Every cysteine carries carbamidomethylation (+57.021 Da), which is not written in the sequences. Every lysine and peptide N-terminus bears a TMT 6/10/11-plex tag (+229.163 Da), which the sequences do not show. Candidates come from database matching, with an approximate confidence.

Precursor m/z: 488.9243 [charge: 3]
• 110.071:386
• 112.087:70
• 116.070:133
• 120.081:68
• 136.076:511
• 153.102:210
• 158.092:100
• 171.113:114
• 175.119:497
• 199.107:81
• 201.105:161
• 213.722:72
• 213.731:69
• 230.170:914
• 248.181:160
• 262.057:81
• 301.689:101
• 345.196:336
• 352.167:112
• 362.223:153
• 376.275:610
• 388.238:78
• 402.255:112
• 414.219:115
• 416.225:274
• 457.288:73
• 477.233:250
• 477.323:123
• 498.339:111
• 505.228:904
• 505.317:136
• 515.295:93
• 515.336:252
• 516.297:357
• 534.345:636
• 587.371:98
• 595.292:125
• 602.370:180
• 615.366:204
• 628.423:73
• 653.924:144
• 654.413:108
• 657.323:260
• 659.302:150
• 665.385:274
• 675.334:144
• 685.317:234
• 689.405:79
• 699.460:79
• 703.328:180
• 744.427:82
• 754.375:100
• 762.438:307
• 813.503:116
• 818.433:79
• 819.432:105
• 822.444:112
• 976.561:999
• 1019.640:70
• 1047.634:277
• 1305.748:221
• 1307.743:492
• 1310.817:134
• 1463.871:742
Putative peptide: DCPTPMGTK, near certain
PTMs: only the fixed ones
Theoretical neutral mass: 1463.7518 Da
Mass error: -0.5 ppm
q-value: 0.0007
Protein's organism: Homo sapiens
Order not shown by the fragments: P3-T4
Marked peaks: 230.170: whole tag | 345.196: b(1) | 376.275: y(1) | 477.233: a(2) | 477.323: y(2) | 505.228: b(2) | 534.345: y(3) | 665.385: y(4) | 675.334: a(4) | 685.317: b(4)-H2O | 703.328: b(4) | 744.427: y(5)-H2O | 762.438: y(5)

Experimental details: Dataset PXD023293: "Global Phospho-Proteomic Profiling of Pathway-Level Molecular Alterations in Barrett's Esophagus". Sample source (organism): Homo sapiens. Recorded for this sample: material: esophageal biopsy; multiplexed: Barrett's esophagus, paired adjacent normal and non-Barrett's control biopsies. Digestion: trypsin. Instrument | Q Exactive HF-X. The software merged each recognised isotope cluster into one peak at charge 1.